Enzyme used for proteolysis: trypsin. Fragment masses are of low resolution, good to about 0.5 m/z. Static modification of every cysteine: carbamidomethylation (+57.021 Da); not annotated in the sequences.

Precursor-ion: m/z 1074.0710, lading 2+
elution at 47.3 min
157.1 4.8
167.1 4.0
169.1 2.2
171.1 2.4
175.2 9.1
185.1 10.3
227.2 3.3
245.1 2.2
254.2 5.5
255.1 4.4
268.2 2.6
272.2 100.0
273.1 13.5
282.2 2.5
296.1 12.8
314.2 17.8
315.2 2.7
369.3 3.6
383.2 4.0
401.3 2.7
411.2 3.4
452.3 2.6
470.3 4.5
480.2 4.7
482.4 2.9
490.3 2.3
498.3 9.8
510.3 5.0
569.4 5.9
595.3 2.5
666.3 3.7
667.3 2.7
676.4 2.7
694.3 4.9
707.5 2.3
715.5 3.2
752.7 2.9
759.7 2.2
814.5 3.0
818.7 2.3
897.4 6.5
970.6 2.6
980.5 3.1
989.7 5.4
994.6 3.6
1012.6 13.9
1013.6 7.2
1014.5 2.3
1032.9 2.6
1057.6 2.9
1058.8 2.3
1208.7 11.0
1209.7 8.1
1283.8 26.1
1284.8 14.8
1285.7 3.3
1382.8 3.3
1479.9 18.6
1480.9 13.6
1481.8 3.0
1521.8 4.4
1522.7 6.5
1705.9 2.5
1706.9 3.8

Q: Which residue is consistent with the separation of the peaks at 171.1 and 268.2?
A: The spacing comes out at 97.1. That corresponds to proline (P), residue mass 97.1.

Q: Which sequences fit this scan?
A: AVPSPSEPVPESGVVSIKDPR (confidence 99%)

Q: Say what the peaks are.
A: y1-H2O+ (157.1), b2+ (171.1), y1+ (175.2), y2-H2O+ (254.2), b3+ (268.2), y2+ (272.2), y3-H2O+ (369.3), b5+ (452.3), y4-NH3+ (498.3), y6+ (715.5), y7+ (814.5), y9+ (970.6), y10+ (1057.6), y10+ isotope (1058.8), y12+ (1283.8), y12+ isotope (1284.8), y13+ (1382.8), y14+ (1479.9), y14+ isotope (1480.9)

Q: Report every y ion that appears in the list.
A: y1, y2, y6, y7, y9, y10, y12, y13 and y14.

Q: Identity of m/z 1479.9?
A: The ion y14+ gives the peak at m/z 1479.9; it corresponds to the last 14 residues (PVPESGVVSIKDPR), charge 1+.

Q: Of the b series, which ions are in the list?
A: b2, b3 and b5.

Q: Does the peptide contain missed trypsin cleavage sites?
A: 1 altogether: after K18.